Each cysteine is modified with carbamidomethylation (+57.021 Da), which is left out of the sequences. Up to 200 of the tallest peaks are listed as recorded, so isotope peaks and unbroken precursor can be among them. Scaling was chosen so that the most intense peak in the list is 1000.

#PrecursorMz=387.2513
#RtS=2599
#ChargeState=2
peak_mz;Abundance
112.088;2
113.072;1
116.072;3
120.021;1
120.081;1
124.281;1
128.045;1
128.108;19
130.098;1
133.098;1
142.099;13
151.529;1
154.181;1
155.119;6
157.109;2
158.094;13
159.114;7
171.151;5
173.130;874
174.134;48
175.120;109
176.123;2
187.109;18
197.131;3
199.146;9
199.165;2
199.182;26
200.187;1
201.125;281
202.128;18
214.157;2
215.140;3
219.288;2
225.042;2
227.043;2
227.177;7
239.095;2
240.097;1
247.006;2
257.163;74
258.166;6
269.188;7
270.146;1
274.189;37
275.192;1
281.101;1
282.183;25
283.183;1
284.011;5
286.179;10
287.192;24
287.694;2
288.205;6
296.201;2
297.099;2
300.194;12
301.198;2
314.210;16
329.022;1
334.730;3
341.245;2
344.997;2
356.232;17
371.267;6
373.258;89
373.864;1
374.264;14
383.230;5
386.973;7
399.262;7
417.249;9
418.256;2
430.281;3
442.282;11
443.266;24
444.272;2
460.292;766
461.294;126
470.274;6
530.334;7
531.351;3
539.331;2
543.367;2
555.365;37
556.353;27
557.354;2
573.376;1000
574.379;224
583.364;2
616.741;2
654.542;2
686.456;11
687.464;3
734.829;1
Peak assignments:
- y1, 175.120
- y2, 274.189
- y3, 373.258
- y4, 460.292
- y5, 573.376
- y5^2, 287.192
- y6, 686.456
- b2, 201.125
- b3, 314.210
- y1-H2O, 157.109
- y1-NH3, 158.094
- y2-NH3, 257.163
- y3-NH3, 356.232
- y4-H2O, 442.282
- y4-NH3, 443.266
- y5-H2O, 555.365
- y5-NH3, 556.353
- y6-H2O^2, 334.730
- b3-H2O, 296.201
- b4-H2O, 383.230
- a2, 173.130
- int SV-CO, 159.114
- int VV-CO, 171.151
- int SV, 187.109
- int VV, 199.146
- int LI-CO, 199.182
- int LI, 227.177
- int ISV-H2O, 282.183
- int SVV, 286.179
- int ISV, 300.194
- int ISVV, 399.262
- immonium R-NH3, 112.088
- a2 iso1, 174.134
- y1 iso1, 176.123
- int LI-CO iso1, 200.187
- b2 iso1, 202.128
- y2-NH3 iso1, 258.166
- y2 iso1, 275.192
- y5^2 iso1, 287.694
- int ISV iso1, 301.198
- y3 iso1, 374.264
- y4-NH3 iso1, 444.272
- y4 iso1, 461.294
- y5-NH3 iso1, 557.354
- y5 iso1, 574.379
- y6 iso1, 687.464
Possible sequences:
  SLISVVR, secure
Chemical formula: C34H64N10O10; Calculated monoisotopic mass: 772.4807 Da; Intensity explained: 96%; Bonds covered: 6 of 6; Protein match: Interferon gamma receptor 1 (IFNGR1, P15260); Location: 286-292; Organism: Homo sapiens; Observed mass: 772.488 Da

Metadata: The biological source of the sample is Homo sapiens. The proteins were cleaved with trypsin. Dissociation method: HCD.